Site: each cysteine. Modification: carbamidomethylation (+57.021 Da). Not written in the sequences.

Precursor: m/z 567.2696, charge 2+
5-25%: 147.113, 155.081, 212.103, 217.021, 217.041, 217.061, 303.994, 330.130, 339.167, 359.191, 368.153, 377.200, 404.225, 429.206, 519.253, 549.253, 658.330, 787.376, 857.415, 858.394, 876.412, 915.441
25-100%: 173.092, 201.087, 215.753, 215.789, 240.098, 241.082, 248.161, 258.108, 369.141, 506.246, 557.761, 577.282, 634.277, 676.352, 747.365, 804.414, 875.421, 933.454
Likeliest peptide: AEEQVAEETK (99%)
Error: -0.1 ppm; Matched intensity: 52%; Protein match: Gamma-synuclein (SNCG, Q9NZ50); Position in protein: 114-123; Organism: Bos taurus; Stretches of unproven order: A1-E2
Peaks accounted for:
- y1+, 147.113
- a2+, 173.092
- b2+, 201.087
- int EQ-H2O, 240.098
- y2+, 248.161
- int EQ, 258.108
- b3+, 330.130
- y3-H2O+, 359.191
- y3+, 377.200
- y4+, 506.246
- y5+, 577.282
- y6+, 676.352
- y7-NH3+, 787.376
- y7+, 804.414
- y8-H2O+, 915.441
- y8+, 933.454

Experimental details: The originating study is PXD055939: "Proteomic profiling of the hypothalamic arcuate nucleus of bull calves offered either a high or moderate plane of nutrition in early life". Species: Bos taurus. Proteins were cut into peptides with trypsin. The instrument in this experiment was Q Exactive HF; ions were fragmented by HCD.